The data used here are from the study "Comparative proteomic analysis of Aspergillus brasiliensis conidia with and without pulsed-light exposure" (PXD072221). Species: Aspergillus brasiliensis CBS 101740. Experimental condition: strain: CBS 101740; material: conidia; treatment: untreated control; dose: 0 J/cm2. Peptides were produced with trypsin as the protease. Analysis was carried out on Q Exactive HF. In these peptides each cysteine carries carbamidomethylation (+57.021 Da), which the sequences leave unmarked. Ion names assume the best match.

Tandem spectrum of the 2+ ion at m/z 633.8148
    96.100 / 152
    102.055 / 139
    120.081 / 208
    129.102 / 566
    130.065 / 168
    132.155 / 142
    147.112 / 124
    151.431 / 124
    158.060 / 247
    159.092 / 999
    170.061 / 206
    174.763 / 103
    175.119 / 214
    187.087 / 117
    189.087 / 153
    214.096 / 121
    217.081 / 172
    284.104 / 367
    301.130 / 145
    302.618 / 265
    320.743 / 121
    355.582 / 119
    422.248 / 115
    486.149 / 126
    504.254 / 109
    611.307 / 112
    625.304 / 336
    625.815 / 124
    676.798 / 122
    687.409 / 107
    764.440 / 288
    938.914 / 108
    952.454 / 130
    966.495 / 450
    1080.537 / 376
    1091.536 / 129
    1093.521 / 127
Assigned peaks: imm W at 159.092 | y1-H2O at 129.102 | y8 at 966.495 | y9 at 1080.537 | b2-NH3 at 284.104 | p-NH3²⁺ at 625.304 | y6 at 764.440 | imm F at 120.081 | b2 at 301.130 | y1 at 147.112
Candidates, best first:
- WNSDFNSLRK - 0.90
Modified residues: none
Elemental formula: C56H83N17O17
Calculated monoisotopic mass: 1265.6153 Da
Mass error: -0.2 ppm
Order not fixed by the main ion series: S3-D4, F5-R9